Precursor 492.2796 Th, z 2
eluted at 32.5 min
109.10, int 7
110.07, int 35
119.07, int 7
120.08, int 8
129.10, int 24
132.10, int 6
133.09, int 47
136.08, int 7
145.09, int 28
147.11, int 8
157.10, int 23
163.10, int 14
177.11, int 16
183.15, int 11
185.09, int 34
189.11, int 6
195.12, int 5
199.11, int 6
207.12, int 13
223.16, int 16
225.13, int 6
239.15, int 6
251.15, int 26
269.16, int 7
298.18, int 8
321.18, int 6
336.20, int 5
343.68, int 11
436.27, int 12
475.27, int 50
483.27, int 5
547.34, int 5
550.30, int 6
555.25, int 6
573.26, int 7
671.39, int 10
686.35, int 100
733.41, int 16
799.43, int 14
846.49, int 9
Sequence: HLADILSSK (prob. 0.99)
PTMs: none; Theoretical neutral mass: 982.5447 Da; Explained intensity: 24%; Cleavages seen: 6 of 8; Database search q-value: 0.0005; Protein: Probable ATP-dependent RNA helicase DDX20 (DDX20, Q9UHI6); Position in protein: 324-332; Neutral mass: 982.545 Da
Peak labels: 110.07 [imm. H], 129.10 [y1-H2O], 147.11 [y1], 223.16 [a2], 251.15 [b2], 321.18 [y3], 483.27 [precursor-H2O^2], 547.34 [y5], 550.30 [b5], 733.41 [y7], 846.49 [y8]

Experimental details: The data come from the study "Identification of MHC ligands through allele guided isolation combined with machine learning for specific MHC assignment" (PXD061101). Species: Homo sapiens. Experimental condition: strain: LP-1; material: cell line MHC class I immunopeptides; extract: 35% acetonitrile C18 elution. The peptides were measured without protease digestion. Data were collected with HCD fragmentation on Q Exactive.